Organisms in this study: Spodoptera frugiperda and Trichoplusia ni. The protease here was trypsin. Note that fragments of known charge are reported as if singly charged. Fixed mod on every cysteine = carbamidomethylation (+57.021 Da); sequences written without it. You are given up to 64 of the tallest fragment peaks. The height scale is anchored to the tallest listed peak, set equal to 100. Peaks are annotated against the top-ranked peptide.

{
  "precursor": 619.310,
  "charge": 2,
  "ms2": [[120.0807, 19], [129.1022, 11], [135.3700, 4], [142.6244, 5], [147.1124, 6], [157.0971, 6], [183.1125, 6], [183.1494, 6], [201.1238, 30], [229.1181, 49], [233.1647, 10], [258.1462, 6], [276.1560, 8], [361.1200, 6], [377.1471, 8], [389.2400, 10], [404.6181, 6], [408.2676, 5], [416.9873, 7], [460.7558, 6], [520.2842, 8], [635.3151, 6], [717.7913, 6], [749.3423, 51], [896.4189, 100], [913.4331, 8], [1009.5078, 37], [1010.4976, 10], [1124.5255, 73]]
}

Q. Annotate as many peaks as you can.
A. 147.11 y1+ +K, 276.16 y2+ +E, 389.24 y3+ +L, 520.28 y4+ +M, 635.32 y5+ +D, 749.34 y6+ +N, 896.42 y7+ +F, 1009.51 y8+ +I, 1124.53 y9+ +D, 229.12 b2+ +ID, 129.10 y1-H2O+, 258.15 y2-H2O+, 201.12 a2+, 361.12 NDM internal, 377.15 FND internal, 120.08 imm. F

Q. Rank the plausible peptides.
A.
- IDIFNDMLEK [confident]